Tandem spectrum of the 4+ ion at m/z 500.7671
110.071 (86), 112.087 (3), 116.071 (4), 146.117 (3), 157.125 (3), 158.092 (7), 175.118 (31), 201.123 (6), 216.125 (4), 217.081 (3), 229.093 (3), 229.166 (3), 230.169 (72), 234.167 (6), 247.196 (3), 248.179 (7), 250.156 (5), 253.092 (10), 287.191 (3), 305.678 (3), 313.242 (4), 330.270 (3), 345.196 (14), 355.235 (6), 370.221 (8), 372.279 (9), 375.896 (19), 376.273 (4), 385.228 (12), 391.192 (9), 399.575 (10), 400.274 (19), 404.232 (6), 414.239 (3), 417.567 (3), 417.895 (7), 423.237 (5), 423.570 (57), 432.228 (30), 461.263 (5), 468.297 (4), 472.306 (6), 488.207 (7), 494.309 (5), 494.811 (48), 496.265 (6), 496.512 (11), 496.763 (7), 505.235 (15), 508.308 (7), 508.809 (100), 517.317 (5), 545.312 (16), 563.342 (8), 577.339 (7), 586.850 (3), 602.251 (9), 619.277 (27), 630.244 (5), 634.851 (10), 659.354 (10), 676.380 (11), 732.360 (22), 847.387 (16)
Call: (tmt)-DSINK(tmt)HDLNNSER
How sure: 99%
Modifications: a TMT 6/10/11-plex tag on the N-terminus and a TMT 6/10/11-plex tag on K5
Chemical formula: C77[13C]8H140N24[15N]2O29
Calculated monoisotopic mass: 1999.0489 Da
Error: -4.8 ppm
Share of listed intensity explained: 73%
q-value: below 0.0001
Organism: Mus musculus
Measured neutral mass: 1999.039 Da
Residues whose order the peaks leave open: S11-E12
Identified fragments: [(110.07, "imm(H)"), (112.09, "imm(R-NH3)"), (158.09, "y1-NH3"), (175.12, "y1"), (201.12, "int. SI"), (217.08, "int. SE"), (229.09, "int. NN"), (230.17, "intact tag"), (253.09, "int. HD"), (345.20, "b1"), (385.23, "b6^3+"), (391.19, "y3"), (404.23, "a2"), (423.57, "b7^3+"), (432.23, "b2"), (461.26, "b8^3+"), (472.31, "int. NK(tmt)"), (488.21, "y4-NH3"), (496.27, "parent-H2O^4+"), (496.51, "parent-NH3^4+"), (496.76, "parent-NH3^4+ iso1"), (505.24, "y4"), (508.81, "b5^2+"), (517.32, "a3"), (545.31, "b3"), (577.34, "b6^2+"), (602.25, "y5-NH3"), (619.28, "y5"), (634.85, "b7^2+"), (659.35, "b4"), (732.36, "y6"), (847.39, "y7")]

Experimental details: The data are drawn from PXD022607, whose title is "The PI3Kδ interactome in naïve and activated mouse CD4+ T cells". Sample: Mus musculus. Protein cleavage by trypsin. Instrument: Q Exactive Plus; fragmentation: HCD.